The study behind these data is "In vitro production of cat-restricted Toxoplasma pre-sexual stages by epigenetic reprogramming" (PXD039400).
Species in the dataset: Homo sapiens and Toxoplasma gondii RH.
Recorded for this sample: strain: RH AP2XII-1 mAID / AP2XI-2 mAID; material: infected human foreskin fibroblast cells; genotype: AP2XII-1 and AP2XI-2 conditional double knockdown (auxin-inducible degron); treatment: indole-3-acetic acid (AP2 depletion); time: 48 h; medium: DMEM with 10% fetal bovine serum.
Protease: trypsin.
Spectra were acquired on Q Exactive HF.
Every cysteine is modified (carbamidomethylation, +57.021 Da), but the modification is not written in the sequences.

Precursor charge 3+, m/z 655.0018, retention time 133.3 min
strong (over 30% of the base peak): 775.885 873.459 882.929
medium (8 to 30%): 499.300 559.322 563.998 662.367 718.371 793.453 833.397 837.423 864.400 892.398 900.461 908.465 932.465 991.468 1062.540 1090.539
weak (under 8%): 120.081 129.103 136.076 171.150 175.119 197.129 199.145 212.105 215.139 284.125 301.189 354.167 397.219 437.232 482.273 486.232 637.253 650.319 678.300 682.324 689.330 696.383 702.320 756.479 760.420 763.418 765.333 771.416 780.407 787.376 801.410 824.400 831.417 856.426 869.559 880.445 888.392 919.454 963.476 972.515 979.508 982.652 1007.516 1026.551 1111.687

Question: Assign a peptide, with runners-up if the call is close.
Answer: VVVDDRFCVPNYPNIR
Posterior probability: 99%

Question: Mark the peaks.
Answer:
imm. F: 120.08
imm. Y: 136.08
a2: 171.15
y1: 175.12
VP internal: 197.13
b2: 199.15
PN internal: 212.11
y7(2+): 437.23
y4-17: 482.27
VDDR internal: 486.23
y4: 499.30
y5: 662.37
y11(2+): 718.37
y12(2+): 775.89
y13(2+): 833.40
y7-17: 856.43
y7: 873.46
y14(2+): 882.93
y15(2+): 932.47
a8: 963.48
b8: 991.47
a9: 1062.54
b9: 1090.54

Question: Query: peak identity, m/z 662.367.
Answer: m/z: 662.367 | Ion: y5 | Description: the last 5 residues (YPNIR), charge 1+

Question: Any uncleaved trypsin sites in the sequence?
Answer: The sequence shows 1: after R6.

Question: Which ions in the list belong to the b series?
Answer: b2, b8 and b9.